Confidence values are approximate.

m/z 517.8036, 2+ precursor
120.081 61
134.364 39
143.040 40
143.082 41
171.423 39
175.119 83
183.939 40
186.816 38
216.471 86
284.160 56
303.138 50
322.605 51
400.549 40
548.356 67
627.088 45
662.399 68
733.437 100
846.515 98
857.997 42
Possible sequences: {"STLANLFIR": 0.99}
Modified residues: none
Precursor mass error: +0.6 ppm
Intensity explained: 49%
Cleavages seen: 5 of 8
Protein match: NAD-dependent epimerase/dehydratase family protein (PROFUN_02761, A0A2P6NXI1)
Precursor neutral mass: 1033.593 Da
Matched peaks: [(120.081, "imm F"), (175.119, "y1+"), (284.160, "b3-H2O+"), (548.356, "y4+"), (662.399, "y5+"), (733.437, "y6+"), (846.515, "y7+")]

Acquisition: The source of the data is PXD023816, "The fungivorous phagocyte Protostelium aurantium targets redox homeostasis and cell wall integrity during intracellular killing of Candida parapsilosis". Organisms in this study: Lodderomyces parapsilosis and Planoprotostelium fungivorum. For digestion, trypsin was used. The instrument was Q Exactive HF.